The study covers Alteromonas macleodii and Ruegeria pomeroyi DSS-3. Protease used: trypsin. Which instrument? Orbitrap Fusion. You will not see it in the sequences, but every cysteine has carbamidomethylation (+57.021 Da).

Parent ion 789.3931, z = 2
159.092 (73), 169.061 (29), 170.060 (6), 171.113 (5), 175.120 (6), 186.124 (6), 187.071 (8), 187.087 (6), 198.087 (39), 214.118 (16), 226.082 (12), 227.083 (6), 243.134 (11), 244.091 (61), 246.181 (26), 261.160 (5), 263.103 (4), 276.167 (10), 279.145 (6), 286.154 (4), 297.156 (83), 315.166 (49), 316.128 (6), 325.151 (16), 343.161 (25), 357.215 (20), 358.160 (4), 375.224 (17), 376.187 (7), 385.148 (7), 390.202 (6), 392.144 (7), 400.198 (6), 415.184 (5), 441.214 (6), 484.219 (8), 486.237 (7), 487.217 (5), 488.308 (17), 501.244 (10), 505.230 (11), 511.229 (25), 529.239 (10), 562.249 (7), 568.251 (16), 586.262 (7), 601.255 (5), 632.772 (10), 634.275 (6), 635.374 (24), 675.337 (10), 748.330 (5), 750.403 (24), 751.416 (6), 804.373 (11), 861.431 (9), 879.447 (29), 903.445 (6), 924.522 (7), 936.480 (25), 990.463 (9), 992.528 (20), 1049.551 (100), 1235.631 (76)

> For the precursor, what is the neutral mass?
The m/z less the proton mass (1.00728), all multiplied by 2, is 1576.772 Da.

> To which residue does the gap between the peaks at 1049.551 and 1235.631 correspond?
The step is 186.080; tryptophan (W) has residue mass 186.079 and matches it.

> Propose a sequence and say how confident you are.
EGGVWGLEDFLEVK
Certainty: secure

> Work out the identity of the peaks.
246.181 y2
375.224 y3
488.308 y4
635.374 y5
750.403 y6
879.447 y7
992.528 y8
1049.551 y9
1235.631 y10
187.071 b2
244.091 b3
343.161 b4
529.239 b5
586.262 b6
357.215 y3-H2O
861.431 y7-H2O
169.061 b2-H2O
226.082 b3-H2O
325.151 b4-H2O
511.229 b5-H2O
568.251 b6-H2O
315.166 a4
501.244 a5
171.113 int. GL
214.118 int. GGV
243.134 int. LE
261.160 int. FL
263.103 int. DF
286.154 int. VW
358.160 int. LED
376.187 int. DFL
390.202 int. FLE
392.144 int. EDF
400.198 int. GGVW
415.184 int. GLED
486.237 int. WGLE
505.230 int. LEDF
159.092 imm(W)

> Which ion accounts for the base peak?
The ion at m/z 1049.551 is y9, corresponding to the last 9 residues (GLEDFLEVK), charge 1+.

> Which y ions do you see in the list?
y2, y3, y4, y5, y6, y7, y8, y9 and y10.

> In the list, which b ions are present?
b2, b3, b4, b5 and b6.